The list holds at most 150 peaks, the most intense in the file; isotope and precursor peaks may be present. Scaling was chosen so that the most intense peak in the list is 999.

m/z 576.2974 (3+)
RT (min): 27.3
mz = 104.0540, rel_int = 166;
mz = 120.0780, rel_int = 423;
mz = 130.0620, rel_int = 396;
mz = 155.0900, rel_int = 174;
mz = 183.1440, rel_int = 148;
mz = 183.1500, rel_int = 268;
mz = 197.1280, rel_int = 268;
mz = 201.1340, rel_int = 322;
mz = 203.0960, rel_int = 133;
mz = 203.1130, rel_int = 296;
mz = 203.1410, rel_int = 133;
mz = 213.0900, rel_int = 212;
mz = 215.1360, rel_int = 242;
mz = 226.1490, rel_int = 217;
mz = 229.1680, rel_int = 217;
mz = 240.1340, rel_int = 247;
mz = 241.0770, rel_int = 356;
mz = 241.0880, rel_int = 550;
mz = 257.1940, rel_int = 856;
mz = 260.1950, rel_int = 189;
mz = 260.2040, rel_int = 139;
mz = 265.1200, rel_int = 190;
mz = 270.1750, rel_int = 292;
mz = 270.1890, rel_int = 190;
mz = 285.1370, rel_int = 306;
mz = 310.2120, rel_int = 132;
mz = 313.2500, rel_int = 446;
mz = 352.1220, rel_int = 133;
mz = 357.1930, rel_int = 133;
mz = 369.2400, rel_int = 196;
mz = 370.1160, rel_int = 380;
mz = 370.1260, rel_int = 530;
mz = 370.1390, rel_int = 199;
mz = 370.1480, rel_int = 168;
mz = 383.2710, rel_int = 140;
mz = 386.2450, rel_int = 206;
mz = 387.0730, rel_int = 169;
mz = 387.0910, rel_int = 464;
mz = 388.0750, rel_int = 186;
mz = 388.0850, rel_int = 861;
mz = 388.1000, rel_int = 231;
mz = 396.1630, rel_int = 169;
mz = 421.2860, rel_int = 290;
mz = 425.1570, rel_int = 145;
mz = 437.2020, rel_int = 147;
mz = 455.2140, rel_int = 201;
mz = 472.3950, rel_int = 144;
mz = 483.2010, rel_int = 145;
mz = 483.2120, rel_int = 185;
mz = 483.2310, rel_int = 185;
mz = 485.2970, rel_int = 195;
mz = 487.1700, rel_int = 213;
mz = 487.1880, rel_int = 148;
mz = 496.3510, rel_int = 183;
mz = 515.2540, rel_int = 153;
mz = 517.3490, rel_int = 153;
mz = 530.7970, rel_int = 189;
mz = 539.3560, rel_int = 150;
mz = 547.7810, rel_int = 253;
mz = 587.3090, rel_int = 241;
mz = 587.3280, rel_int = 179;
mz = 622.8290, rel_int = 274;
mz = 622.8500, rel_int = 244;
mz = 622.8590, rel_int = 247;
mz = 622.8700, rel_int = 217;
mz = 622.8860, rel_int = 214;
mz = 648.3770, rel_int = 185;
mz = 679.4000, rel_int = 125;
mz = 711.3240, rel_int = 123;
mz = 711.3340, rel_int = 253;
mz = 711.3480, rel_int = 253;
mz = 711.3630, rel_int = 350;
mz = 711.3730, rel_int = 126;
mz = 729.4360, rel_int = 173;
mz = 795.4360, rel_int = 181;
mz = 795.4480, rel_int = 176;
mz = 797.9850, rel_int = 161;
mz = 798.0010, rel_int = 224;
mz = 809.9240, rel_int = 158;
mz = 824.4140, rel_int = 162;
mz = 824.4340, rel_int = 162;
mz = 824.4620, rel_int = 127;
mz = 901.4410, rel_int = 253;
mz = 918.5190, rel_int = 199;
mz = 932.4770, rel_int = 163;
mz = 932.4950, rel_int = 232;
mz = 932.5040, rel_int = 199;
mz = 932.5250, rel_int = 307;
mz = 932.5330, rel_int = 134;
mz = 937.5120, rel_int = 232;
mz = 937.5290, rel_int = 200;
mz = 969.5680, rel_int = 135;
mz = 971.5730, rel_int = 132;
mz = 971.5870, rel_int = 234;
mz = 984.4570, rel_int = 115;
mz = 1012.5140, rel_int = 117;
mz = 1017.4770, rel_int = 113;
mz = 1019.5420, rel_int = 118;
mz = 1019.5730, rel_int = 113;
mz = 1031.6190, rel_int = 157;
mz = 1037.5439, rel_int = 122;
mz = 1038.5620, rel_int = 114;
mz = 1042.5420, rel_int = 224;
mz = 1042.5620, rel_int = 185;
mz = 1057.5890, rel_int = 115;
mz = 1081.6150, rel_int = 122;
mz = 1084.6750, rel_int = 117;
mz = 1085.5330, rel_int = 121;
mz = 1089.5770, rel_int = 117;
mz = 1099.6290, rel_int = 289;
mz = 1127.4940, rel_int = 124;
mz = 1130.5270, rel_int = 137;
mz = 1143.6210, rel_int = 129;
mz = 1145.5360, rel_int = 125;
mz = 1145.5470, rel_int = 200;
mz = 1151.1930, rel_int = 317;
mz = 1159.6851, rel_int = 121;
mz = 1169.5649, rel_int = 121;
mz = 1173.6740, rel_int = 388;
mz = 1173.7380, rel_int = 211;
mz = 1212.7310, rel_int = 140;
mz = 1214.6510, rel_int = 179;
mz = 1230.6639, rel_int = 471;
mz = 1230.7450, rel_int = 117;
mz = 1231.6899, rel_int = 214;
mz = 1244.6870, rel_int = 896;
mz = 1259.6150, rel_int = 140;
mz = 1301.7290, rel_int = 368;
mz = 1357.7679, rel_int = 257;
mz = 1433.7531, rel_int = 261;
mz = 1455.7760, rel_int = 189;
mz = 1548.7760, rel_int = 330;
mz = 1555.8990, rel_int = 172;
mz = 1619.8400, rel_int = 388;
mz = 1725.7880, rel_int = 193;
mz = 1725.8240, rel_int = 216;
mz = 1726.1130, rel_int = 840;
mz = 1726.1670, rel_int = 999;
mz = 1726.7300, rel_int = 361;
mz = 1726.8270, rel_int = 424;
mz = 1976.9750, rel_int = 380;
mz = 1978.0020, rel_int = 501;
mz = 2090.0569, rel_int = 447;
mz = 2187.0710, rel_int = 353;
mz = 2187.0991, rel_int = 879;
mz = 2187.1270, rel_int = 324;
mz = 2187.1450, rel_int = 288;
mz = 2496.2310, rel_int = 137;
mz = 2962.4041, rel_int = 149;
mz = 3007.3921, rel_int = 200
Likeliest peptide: (-17.03)-QEELALQHFMKEKL
ID confidence: 99%
Modifications: cyclisation to pyroglutamate on the N-terminus; Chemical formula: C78H123N19O23S; Monoisotopic mass: 1725.8760 Da; Precursor mass error: -3.3 ppm; Intensity explained: 14%; Protein match: TNF receptor-associated factor 1 (TRAF1, Q13077); Taxon: Homo sapiens; Measured neutral mass: 1725.870 Da; Residues the ladder does not order: Q1-E2, L6-Q7, M10-E12, K13-L14
Ion assignments: [(260.1950, "y2+"), (648.3770, "y5+"), (795.4480, "y6+"), (932.5040, "y7+"), (587.3280, "y9++"), (1244.6870, "y10+"), (622.8500, "y10++"), (1357.7679, "y11+"), (679.4000, "y11++"), (241.0880, "b2+"), (370.1260, "b3+"), (483.2120, "b4+"), (1042.5420, "y8-H2O+"), (352.1220, "b3-H2O+"), (213.0900, "a2+"), (455.2140, "a4+"), (104.0540, "imm M"), (120.0780, "imm F")]

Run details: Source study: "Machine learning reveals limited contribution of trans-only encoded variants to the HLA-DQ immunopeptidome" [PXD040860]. The sample analysed here came from Homo sapiens. Recorded for this sample: run type: fraction series; strain: IHW09060; material: HLA-homozygous B lymphoblastoid cells; medium: RPMI with 15% fetal bovine serum and sodium pyruvate; extract: HLA-DQ-bound peptides (SPVL3 antibody affinity eluate); fraction: RP-HPLC fraction 24. These peptides were analyzed without prior protease digestion. Instrument used: TripleTOF 5600.